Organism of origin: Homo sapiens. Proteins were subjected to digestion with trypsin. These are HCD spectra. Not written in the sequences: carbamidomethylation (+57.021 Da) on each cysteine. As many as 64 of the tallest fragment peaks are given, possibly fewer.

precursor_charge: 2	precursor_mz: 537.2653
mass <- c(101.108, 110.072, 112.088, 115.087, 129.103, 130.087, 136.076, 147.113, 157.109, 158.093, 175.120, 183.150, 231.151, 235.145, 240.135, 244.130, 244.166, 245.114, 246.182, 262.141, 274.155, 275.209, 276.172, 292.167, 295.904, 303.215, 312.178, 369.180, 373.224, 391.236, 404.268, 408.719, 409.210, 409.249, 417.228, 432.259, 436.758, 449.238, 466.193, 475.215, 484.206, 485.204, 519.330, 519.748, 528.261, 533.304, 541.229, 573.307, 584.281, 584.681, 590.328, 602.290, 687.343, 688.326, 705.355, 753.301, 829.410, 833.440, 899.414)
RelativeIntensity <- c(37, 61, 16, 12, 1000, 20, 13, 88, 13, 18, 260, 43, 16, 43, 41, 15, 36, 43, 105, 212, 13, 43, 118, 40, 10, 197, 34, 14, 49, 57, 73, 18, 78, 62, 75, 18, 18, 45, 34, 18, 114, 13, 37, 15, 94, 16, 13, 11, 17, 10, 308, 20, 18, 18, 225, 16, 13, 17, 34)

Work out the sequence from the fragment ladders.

The precursor is at m/z 537.2653, its charge is 2+, and its neutral mass is 1072.516 Da.

y series read C-terminus first; origin at water plus a proton (19.018):
y1 175.120: +156.102 = R
y2 303.215: +128.095 = K
y3 432.259: +129.044 = E
y4 533.304: +101.045 = T
y5 590.328: +57.024 = G
y6 705.355: +115.027 = D
y7 833.440: +128.085 = K
Gap between the last y ion and the whole peptide (MH+): 240.08 = a stretch of undetermined residues

Starting from a proton (1.007), the b series reads from the N-terminus:
b ion 369.180: +368.173 = a stretch of undetermined residues
b ion 484.206: +115.026 = D
b ion 541.229: +57.023 = G
b ion 899.414: +358.185 = a stretch of undetermined residues
Taking water and the last b ion from MH+ leaves 156.10 = R

These singly charged ions give only part of the sequence: {240.08}KDGTEKR.

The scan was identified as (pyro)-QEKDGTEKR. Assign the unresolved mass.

240.08 Da is (pyro)-QE, whose residues add up to 240.075.
The whole peptide comes to 1072.515 Da, against 1072.516 measured.

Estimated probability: 0.99
Fragment annotation: 101.11 -> immonium K, 112.09 -> immonium R-NH3, 157.11 -> y1-H2O, 158.09 -> y1-NH3, 175.12 -> y1, 303.22 -> y2, 369.18 -> b3, 408.72 -> y7-NH3++, 417.23 -> y7++, 432.26 -> y3, 466.19 -> b4-H2O, 484.21 -> b4, 528.26 -> prec-H2O++, 533.30 -> y4, 541.23 -> b5, 573.31 -> y5-NH3, 590.33 -> y5, 687.34 -> y6-H2O, 688.33 -> y6-NH3, 705.36 -> y6, 753.30 -> b7-H2O, 833.44 -> y7, 899.41 -> b8